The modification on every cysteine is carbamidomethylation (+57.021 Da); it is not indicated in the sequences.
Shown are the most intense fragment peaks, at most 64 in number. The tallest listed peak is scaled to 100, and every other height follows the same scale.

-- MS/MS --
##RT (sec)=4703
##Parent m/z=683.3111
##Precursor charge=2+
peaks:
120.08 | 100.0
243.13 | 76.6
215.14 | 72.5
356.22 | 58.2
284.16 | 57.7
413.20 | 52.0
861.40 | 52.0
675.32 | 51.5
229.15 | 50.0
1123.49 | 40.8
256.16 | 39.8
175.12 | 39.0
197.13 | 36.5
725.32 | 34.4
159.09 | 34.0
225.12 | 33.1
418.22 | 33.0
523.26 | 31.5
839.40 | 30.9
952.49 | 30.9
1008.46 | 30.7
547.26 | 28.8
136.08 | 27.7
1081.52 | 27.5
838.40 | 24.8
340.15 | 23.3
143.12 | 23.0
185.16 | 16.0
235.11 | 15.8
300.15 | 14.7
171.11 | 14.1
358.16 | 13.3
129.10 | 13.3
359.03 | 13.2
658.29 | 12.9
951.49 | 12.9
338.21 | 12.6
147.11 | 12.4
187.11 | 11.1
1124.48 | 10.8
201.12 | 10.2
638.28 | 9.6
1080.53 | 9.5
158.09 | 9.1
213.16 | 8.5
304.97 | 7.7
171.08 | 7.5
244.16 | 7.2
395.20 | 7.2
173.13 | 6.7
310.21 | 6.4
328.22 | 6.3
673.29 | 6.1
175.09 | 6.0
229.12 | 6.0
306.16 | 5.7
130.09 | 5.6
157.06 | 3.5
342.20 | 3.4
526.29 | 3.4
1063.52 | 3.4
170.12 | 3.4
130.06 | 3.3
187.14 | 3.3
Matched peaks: 175.12 -> y1 | 418.22 -> y3 | 547.26 -> y4 | 675.32 -> y5 | 861.40 -> y6 | 1008.46 -> y7 | 1123.49 -> y8 | 243.13 -> b2 | 358.16 -> b3 | 158.09 -> y1-NH3 | 658.29 -> y5-NH3 | 225.12 -> b2-H2O | 340.15 -> b3-H2O | 673.29 -> b5-H2O | 215.14 -> a2 | 201.12 -> internal-LD-CO | 229.12 -> internal-LD | 120.08 -> imm F | 159.09 -> imm W
Best hit: ELDFWQEGWR
Confidence in the match: 99%
Mods: none | Chemical formula: C64H84N16O18 | Mass error: -5.3 ppm | Intensity explained: 46% | Bonds covered: 7 of 9 | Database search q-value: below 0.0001 | Source protein: Presequence protease, mitochondrial (Pitrm1, Q8K411) | Residues: 174-183 | Measured neutral mass: 1364.608 Da

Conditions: The sample is from Mus musculus. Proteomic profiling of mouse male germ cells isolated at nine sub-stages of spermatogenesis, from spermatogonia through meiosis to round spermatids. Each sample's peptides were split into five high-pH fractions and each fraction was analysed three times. Sample details: material: male germ cells; fraction: fraction 1. Proteins were subjected to digestion with trypsin. Mass spectrometer: Q Exactive HF. Fragmentation method: HCD.